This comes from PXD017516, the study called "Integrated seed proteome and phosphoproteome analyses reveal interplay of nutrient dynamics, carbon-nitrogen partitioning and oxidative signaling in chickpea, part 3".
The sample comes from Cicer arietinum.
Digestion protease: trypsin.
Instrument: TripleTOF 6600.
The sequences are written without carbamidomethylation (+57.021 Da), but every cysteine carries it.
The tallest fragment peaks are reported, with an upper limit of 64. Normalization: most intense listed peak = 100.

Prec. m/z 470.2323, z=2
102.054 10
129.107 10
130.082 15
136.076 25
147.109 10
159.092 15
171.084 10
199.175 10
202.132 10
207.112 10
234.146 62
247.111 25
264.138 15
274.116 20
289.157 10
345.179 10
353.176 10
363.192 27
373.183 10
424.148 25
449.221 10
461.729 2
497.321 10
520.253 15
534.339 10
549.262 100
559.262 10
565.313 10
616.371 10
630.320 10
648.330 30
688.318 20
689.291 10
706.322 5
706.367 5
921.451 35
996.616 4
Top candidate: QYVWESK
P(correct): 95%
Elemental formula: C44H62N10O13 | Precursor error: +0.3 ppm | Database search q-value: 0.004 | Source protein: Endoplasmin homolog (LOC101497414, A0A1S2Y4R8) | Residues: 221-227 | Residues whose order the peaks leave open: Q1-Y2, S6-K7
Fragment annotation: [(549.262, "y4"), (234.146, "y2"), (648.330, "y5"), (363.192, "y3"), (136.076, "imm(Y)"), (274.116, "b2-18"), (688.318, "b5-18"), (159.092, "imm(W)"), (264.138, "a2"), (102.054, "imm(E)"), (345.179, "y3-18"), (373.183, "b3-18"), (449.221, "internal YVW"), (559.262, "b4-18"), (630.320, "y5-18"), (689.291, "b5-17"), (706.322, "b5")]